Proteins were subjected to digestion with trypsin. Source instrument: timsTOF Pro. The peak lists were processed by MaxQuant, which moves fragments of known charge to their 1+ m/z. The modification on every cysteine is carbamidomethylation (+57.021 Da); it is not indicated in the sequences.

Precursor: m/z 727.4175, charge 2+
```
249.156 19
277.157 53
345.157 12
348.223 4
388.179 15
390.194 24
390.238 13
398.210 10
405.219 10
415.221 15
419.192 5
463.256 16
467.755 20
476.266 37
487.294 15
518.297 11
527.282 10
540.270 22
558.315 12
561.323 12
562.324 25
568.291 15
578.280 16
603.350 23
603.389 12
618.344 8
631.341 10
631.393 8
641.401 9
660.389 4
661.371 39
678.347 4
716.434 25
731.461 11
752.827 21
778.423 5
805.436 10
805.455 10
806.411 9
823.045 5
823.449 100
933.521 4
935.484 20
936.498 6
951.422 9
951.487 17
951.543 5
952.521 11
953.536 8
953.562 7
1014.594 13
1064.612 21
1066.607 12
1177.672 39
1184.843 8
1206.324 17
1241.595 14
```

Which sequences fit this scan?
1) YLLLQYVVDSLK 0.99

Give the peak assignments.
249.156 [a2], 277.157 [b2], 390.238 [b3], 415.221 [int. VDSL], 467.755 [y8-NH3++], 476.266 [y8++], 518.297 [int. LLQY], 561.323 [y5], 603.389 [a5], 631.393 [b5], 660.389 [y6], 805.455 [y7-H2O], 823.449 [y7], 933.521 [y8-H2O], 1064.612 [y9], 1177.672 [y10]

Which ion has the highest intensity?
m/z 823.449 is assigned as y7, that is, the last 7 residues (YVVDSLK), charge 1+.

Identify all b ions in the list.
b2, b3 and b5.

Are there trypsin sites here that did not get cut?
None present.

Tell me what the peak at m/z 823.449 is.
m/z 823.449 corresponds to y7, i.e. the last 7 residues (YVVDSLK), charge 1+.